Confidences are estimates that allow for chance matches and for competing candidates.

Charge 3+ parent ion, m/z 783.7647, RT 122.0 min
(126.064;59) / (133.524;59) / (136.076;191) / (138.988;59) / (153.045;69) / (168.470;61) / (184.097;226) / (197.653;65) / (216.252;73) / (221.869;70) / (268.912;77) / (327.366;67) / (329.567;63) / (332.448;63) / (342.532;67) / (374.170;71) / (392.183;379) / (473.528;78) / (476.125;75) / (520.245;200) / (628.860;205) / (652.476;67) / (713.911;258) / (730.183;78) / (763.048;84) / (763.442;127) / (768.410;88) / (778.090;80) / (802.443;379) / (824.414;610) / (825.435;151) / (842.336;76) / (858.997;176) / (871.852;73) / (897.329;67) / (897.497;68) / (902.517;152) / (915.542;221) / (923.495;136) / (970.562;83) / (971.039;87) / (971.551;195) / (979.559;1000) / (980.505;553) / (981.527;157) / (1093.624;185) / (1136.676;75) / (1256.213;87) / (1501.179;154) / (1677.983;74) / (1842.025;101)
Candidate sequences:
  YK[Succinyl]QLLRPGVTLGVGSSFDALK (prob. 0.90)
Mods: succinylation on K2
Elemental formula: C107H173N27O32
Theoretical neutral mass: 2348.2740 Da
Mass error: -0.7 ppm
Explained intensity: 64%
Bonds covered: 10 of 20
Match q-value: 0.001
Protein match: Non-selective voltage-gated ion channel 1 (POR1, P04840)
Protein positions: 247-267
Measured neutral mass: 2348.272 Da
Specificity: one end was not made by the enzyme
Explained peaks: 136.08 is imm Y | 374.17 is b2-H2O+ | 392.18 is b2+ | 520.25 is b3+ | 628.86 is b10++ | 713.91 is b12++ | 763.44 is b13++ | 778.09 is precursor-NH3+++ | 802.44 is y16++ | 824.41 is y8+ | 859.00 is y17++ | 902.52 is b6+ | 915.54 is y18++ | 923.50 is y9+ | 970.56 is y19-H2O++ | 971.04 is y19-NH3++ | 979.56 is y19++ | 980.51 is y10+ | 1093.62 is y20++

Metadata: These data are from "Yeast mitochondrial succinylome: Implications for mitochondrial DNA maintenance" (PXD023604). The sample was sourced from Saccharomyces cerevisiae. Sample conditions: material: mitochondria (mitoplasts); genotype: wild type; extract: anti-succinyllysine enrichment. Digested with trypsin. Run on LTQ Orbitrap Elite, fragmented with HCD.